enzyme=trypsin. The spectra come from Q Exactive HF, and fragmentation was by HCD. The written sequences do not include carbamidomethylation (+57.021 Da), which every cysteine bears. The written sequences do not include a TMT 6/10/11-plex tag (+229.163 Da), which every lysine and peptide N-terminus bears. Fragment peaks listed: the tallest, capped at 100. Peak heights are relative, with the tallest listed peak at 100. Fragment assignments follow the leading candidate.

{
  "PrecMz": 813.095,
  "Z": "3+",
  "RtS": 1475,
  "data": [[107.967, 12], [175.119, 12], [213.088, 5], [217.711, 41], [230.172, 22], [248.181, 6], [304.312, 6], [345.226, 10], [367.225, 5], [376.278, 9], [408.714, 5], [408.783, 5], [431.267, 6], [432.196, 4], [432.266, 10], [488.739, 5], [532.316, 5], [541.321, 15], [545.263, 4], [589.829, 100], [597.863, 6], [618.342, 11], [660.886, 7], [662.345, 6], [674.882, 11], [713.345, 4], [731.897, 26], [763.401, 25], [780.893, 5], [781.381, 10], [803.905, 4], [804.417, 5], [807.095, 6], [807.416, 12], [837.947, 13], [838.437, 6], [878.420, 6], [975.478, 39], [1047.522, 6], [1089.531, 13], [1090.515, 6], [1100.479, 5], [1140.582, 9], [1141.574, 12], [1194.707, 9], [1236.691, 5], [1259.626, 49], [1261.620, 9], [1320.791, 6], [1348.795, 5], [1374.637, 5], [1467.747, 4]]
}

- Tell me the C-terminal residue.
  Arginine, symbol R.

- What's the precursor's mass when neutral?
  By the relation M = (m/z − 1.00728) × 3, M is 2436.263 Da.

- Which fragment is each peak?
  175.119 y1, 345.226 y3, 662.345 y6, 763.401 y7, 878.420 y8, 975.478 y9, 1089.531 y10, 545.263 y10++, 1259.626 y12, 1374.637 y13, 367.225 b1, 431.267 b6++, 532.316 b8++, 589.829 b9++, 618.342 b10++, 674.882 b11++, 731.897 b12++, 837.947 b14++, 807.095 parent-H2O+++, 807.416 parent-NH3+++, 213.088 internal-PD, 230.172 tag ion

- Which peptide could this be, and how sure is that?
  HRPGALTTN(deam)GINPDTSTEIGR, probability 99%

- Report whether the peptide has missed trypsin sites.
  No.

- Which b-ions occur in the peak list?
  b1, b6, b8, b9, b10, b11, b12 and b14.

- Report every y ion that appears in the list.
  y1, y3, y6, y7, y8, y9, y10, y12 and y13.

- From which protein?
  Trafficking protein particle complex subunit 9 (Trappc9, E9PU02), residues 284 to 304.